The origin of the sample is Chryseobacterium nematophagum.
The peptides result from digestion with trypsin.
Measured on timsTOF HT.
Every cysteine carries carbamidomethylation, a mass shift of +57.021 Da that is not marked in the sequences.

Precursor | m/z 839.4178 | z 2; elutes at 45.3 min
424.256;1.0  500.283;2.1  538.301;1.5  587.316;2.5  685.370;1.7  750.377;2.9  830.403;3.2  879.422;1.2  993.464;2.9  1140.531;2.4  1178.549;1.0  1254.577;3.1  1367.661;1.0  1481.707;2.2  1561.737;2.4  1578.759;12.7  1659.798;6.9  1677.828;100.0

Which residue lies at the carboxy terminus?
R (arginine).

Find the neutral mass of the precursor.
Computed: 1676.821 Da. Method: (m/z − 1.00728) × 2.

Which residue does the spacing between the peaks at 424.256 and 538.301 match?
gap=114.045; residue=asparagine (N); residue mass=114.043

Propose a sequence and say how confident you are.
VPNLNFNEYSPIN(+0.98)R (0.95)

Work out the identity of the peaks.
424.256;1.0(b4)  500.283;2.1(y4)  538.301;1.5(b5)  587.316;2.5(y5)  685.370;1.7(b6)  750.377;2.9(y6)  830.403;3.2(precursor-H2O++)  879.422;1.2(y7)  993.464;2.9(y8)  1140.531;2.4(y9)  1178.549;1.0(b10)  1254.577;3.1(y10)  1367.661;1.0(y11)  1481.707;2.2(y12)  1561.737;2.4(y13-NH3)  1578.759;12.7(y13)  1659.798;6.9(n/a)  1677.828;100.0(precursor)

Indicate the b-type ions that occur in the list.
b4, b5, b6 and b10.